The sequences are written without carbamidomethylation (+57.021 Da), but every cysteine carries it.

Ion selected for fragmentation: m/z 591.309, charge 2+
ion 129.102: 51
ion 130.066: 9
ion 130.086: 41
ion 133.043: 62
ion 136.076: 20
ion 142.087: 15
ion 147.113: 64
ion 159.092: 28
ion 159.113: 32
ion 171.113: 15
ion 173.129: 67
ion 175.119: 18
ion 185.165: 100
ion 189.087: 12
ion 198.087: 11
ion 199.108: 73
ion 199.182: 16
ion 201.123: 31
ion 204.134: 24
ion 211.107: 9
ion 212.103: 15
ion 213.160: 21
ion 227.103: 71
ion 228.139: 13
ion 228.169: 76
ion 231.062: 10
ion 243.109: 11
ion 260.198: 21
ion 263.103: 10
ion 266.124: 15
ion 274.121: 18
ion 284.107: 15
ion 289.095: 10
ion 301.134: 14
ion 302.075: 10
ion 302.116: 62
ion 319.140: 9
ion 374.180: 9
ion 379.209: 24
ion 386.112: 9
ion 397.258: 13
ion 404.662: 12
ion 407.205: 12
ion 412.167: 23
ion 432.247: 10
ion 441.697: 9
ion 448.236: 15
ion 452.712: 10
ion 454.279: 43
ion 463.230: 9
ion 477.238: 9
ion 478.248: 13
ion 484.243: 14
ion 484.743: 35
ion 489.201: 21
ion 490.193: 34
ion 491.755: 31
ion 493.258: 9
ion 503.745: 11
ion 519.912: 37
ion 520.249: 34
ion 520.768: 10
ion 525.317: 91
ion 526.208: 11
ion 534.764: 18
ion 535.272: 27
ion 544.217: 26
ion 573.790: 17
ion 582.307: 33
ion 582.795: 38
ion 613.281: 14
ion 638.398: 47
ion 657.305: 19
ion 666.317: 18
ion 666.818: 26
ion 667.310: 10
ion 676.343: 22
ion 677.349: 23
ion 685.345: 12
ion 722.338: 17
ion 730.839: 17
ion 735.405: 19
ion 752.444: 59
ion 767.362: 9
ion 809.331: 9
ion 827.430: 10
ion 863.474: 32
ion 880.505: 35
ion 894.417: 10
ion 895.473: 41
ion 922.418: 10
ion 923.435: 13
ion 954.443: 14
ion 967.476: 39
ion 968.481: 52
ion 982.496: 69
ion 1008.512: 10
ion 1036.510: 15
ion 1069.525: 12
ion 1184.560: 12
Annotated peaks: 147.113 [y1 +K] | 260.198 [y2 +L] | 397.258 [y3 +H] | 454.279 [y4 +G] | 525.317 [y5 +A] | 638.398 [y6 +I] | 752.444 [y7 +N] | 880.505 [y8 +Q] | 520.768 [y9++ +C] | 142.087 [b1 +(+27.99)-L] | 302.116 [b2 +C] | 544.217 [b4 +QN] | 657.305 [b5 +I] | 922.418 [b8 +AGH] | 129.102 [y1-H2O] | 130.086 [y1-NH3] | 735.405 [y7-NH3] | 863.474 [y8-NH3] | 432.247 [y8-NH3++] | 284.107 [b2-H2O] | 412.167 [b3-H2O] | 526.208 [b4-H2O] | 767.362 [b7-H2O] | 452.712 [b8-H2O++] | 274.121 [a2] | 582.307 [precursor-H2O++] | 582.795 [precursor-NH3++] | 266.124 [int AGH] | 379.209 [int IAGH] | 133.043 [immonium C(cam)]
Candidate: (+27.99)-LCQNIAGHLK, 85%; or other, 15%
Calculated monoisotopic mass: 1180.6023 Da
Bonds covered: 9 of 9
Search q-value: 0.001
Protein: Catalase (CAT, F7D854)
Protein's organism: Equus caballus
Precursor neutral mass: 1180.603 Da
Order not fixed by the main ion series: none

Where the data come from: Organism of origin: Equus caballus. The sample: material: spermatozoa (semen pellet). Protease for the digest: trypsin. Fragmentation was carried out by HCD, with Q Exactive HF as the instrument.